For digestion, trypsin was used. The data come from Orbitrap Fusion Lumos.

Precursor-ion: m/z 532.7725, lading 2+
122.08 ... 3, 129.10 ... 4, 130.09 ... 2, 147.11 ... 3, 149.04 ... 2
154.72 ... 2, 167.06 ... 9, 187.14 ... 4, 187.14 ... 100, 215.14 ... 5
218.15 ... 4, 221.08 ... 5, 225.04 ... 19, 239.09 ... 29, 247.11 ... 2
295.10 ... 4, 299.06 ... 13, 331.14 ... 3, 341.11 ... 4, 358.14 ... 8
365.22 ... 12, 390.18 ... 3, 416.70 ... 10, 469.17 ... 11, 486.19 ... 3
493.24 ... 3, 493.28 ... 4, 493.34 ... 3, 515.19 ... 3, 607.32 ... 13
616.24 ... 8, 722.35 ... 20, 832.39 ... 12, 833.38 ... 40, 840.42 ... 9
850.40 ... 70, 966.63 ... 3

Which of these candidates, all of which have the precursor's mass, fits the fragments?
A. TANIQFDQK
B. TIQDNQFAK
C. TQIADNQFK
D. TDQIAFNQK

B, that is, TIQDNQFAK. How many b and y ions match? 1 for A, 8 for B, 2 for C and 2 for D.

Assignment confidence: very strong, 99%
Peak assignments: 129.10 (y1-H2O) | 130.09 (y1-NH3) | 147.11 (y1) | 187.14 (a2) | 215.14 (b2) | 218.15 (y2) | 358.14 (int QDN) | 365.22 (y3) | 390.18 (int NQF) | 416.70 (y7-H2O++) | 486.19 (int QDNQ) | 493.28 (y4) | 607.32 (y5) | 722.35 (y6) | 832.39 (y7-H2O) | 833.38 (y7-NH3) | 850.40 (y7)